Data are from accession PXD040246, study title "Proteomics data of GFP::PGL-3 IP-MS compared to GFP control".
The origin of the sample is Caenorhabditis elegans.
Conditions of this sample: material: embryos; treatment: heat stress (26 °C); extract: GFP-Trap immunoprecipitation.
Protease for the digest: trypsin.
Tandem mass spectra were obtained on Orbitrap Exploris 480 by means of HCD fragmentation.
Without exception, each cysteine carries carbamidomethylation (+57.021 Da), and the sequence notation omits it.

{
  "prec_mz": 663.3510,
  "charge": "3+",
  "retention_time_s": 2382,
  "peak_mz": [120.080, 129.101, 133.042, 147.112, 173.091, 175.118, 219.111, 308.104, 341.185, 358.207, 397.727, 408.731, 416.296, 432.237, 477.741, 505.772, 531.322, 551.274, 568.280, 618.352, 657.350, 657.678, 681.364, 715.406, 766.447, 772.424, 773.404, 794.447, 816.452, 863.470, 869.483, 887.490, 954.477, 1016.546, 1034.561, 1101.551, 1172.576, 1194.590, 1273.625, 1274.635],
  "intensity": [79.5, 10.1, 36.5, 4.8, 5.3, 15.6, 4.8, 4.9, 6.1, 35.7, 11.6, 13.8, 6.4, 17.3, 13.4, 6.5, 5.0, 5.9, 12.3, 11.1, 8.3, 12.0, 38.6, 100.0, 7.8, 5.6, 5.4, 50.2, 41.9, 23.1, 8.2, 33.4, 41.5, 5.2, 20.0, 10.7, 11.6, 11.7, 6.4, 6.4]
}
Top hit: RPNEALLCFATPSDLKR
Confidence: 99%
Molecular formula: C86H142N26O26S
Calculated mass: 1987.0309 Da
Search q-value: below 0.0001
Protein match: Probable splicing factor, arginine/serine-rich 1 (rsp-1, Q23121)
Residues: 164-180
Measured neutral mass: 1987.031 Da
What each peak is: 120.080 [imm. F]; 133.042 [imm. C(cam)]; 173.091 [internal AT]; 175.118 [y1]; 219.111 [internal FA]; 308.104 [internal CF]; 341.185 [b6^2]; 358.207 [y6^2]; 397.727 [b7^2]; 408.731 [y7^2]; 416.296 [y3]; 477.741 [b8^2]; 531.322 [y4]; 551.274 [b9^2]; 568.280 [b5]; 618.352 [y5]; 657.350 [precursor-18^3]; 657.678 [precursor-17^3]; 681.364 [b6]; 715.406 [y6]; 794.447 [b7]; 816.452 [y7]; 869.483 [y8-18]; 887.490 [y8]; 954.477 [b8]; 1016.546 [y9-18]; 1034.561 [y9]; 1101.551 [b9]; 1172.576 [b10]; 1194.590 [y10]; 1273.625 [b11]; 1274.635 [b11+i]